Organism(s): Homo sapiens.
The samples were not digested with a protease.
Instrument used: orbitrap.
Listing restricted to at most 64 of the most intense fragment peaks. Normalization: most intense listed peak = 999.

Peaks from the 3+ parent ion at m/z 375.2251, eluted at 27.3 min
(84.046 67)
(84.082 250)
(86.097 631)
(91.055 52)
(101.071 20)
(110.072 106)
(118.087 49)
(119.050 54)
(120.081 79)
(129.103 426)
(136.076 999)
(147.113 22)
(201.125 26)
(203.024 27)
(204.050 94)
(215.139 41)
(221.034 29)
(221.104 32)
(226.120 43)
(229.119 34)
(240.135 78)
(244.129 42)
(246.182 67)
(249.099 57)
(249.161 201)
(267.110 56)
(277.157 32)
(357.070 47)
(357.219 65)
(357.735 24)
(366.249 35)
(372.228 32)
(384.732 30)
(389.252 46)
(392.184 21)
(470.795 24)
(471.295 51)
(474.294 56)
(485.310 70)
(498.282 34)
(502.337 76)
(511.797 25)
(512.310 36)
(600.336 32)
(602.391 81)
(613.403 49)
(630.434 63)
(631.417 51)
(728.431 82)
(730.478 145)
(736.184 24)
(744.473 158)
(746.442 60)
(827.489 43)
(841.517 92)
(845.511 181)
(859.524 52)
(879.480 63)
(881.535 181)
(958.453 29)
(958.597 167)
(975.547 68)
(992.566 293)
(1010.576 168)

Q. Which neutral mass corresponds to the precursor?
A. In daltons, 1122.653, from (m/z − 1.00728) × 3.

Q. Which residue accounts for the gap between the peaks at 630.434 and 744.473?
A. The two peaks differ by 114.039; this matches asparagine (N), residue mass 114.043.

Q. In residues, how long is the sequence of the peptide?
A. The peptide is 9 residues long.

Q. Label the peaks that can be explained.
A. immonium E-18 84.046, immonium K-17 84.082, immonium L/I 86.097, immonium H 110.072, a2 215.139, y3-17 372.228, y3 389.252, y4-17 485.310, y4 502.337, y5-17 613.403, y5 630.434, y6 744.473, y7 881.535, b8-17 975.547, b8 992.566, y8 1010.576

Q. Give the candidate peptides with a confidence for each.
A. IEHNKLRTI
Assignment confidence: confident
Other candidates: nothing close